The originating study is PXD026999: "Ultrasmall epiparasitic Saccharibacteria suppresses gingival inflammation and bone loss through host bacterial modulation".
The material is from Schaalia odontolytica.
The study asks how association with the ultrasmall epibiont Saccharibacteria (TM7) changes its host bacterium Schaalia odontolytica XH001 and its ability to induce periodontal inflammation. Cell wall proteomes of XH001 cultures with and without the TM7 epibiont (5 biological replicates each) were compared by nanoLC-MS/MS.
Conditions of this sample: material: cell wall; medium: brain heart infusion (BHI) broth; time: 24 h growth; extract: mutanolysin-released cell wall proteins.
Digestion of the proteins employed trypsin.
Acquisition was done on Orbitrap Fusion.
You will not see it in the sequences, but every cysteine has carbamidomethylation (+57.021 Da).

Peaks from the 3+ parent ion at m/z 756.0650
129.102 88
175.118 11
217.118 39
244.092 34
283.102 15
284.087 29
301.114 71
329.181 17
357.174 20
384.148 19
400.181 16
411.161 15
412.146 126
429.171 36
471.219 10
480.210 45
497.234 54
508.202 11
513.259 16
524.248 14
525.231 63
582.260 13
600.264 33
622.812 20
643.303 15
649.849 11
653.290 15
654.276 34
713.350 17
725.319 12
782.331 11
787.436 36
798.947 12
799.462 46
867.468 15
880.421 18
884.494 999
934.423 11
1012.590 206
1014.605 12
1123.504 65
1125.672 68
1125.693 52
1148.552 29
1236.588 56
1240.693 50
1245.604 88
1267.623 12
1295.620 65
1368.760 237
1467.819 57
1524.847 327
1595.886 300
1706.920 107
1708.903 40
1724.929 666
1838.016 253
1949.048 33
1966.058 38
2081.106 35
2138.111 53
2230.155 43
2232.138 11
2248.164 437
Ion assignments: 175.118 = y1; 787.436 = y7; 884.494 = y8; 1012.590 = y9; 1125.672 = y10; 1240.693 = y11; 1368.760 = y13; 1467.819 = y14; 1524.847 = y15; 1595.886 = y16; 1724.929 = y17; 1838.016 = y18; 1966.058 = y19; 2081.106 = y20; 2138.111 = y21; 301.114 = b3; 429.171 = b4; 867.468 = y8-NH3; 1706.920 = y17-H2O; 1949.048 = y19-NH3; 283.102 = b3-H2O; 284.087 = b3-NH3; 411.161 = b4-H2O; 412.146 = b4-NH3; 524.248 = b5-H2O; 525.231 = b5-NH3; 653.290 = b6-H2O; 654.276 = b6-NH3; 725.319 = b7-NH3; 782.331 = b8-NH3; 880.421 = b9-H2O; 1123.504 = b12-H2O; 1236.588 = b13-H2O; 244.092 = int(DQ); 329.181 = int(SLQ); 357.174 = int(DQI)
Suggested sequence: QGDQIEAGVGADIKPGNSLQLR, 99%
Mods: none; Precursor error: +0.8 ppm; Bond coverage: 15 of 21; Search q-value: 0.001; Organism: Schaalia odontolytica; Order taken from the database: G10-A11, G16-L21